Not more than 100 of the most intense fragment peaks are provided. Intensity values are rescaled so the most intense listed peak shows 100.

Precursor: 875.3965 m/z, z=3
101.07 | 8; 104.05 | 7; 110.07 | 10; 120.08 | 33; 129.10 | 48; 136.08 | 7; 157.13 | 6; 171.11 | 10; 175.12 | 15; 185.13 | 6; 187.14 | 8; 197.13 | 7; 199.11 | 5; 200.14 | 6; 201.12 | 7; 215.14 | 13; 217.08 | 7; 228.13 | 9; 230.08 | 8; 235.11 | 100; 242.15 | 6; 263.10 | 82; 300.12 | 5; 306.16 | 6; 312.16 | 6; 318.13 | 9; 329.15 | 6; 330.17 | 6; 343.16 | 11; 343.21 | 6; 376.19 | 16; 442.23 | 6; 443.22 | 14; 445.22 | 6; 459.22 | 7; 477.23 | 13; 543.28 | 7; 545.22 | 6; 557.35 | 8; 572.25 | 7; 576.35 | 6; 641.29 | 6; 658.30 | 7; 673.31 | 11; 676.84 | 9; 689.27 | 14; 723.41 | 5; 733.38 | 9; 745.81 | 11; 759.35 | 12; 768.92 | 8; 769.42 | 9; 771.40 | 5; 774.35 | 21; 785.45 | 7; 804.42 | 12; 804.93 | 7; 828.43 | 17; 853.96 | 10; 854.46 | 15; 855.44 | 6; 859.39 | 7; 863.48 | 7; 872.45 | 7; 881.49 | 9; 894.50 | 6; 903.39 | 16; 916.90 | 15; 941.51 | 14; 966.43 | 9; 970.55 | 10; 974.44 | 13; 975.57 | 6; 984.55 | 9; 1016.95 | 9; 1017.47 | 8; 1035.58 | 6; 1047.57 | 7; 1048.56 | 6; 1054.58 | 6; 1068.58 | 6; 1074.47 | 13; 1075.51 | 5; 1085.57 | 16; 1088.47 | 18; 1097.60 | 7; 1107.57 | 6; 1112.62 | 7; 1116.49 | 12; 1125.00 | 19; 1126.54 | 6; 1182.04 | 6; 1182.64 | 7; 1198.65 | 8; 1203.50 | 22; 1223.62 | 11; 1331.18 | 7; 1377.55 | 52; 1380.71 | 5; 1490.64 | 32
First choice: DFLTDTVDNIIC(+71.04)DNAETTEHMR [fairly high, 90%]
Error: +5.6 ppm | Bond coverage: 19 of 21 | Source protein: Ribonuclease G (Amuc_0541, B2UP09) | Position in protein: 234-255 | Taxon: Akkermansia muciniphila | Order taken from the database: D1-F2, N9-I10
Matched peaks: 235.11 -> a2; 263.10 -> b2; 1377.55 -> y11; 120.08 -> imm F; 1490.64 -> y12; 1203.50 -> y10; 774.35 -> y6; 1125.00 -> y19^2; 1088.47 -> y9; 376.19 -> b3; 903.39 -> y7; 175.12 -> y1; 916.90 -> y15^2; 443.22 -> y3; 689.27 -> y11^2; 974.44 -> y8; 215.14 -> internal LT; 477.23 -> b4; 1074.47 -> y18^2; 1116.49 -> y19-17^2; 673.31 -> y5; 745.81 -> y12^2; 343.16 -> internal DNI; 110.07 -> imm H; 318.13 -> internal TDT; 228.13 -> internal NI; 966.43 -> y16^2; 1016.95 -> y17^2; 230.08 -> internal DN; 187.14 -> internal LT-28; 104.05 -> imm M; 201.12 -> internal TV; 197.13 -> internal LT-18; 859.39 -> y14^2; 572.25 -> y4; 459.22 -> b4-18; 330.17 -> internal LTD; 200.14 -> internal NI-28; 312.16 -> internal LTD-18; 442.23 -> internal VDNI; 306.16 -> y2; 329.15 -> internal VDN; 300.12 -> internal TDT-18

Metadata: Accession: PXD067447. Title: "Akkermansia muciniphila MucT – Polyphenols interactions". The sample is from Akkermansia muciniphila ATCC BAA-835. Experimental condition: strain: MucT (ATCC BAA-835); material: cells; medium: basal medium; treatment: vehicle control; time: 21 h. The proteins underwent trypsin digestion. Acquisition details: instrument Orbitrap Exploris 480, fragmentation HCD.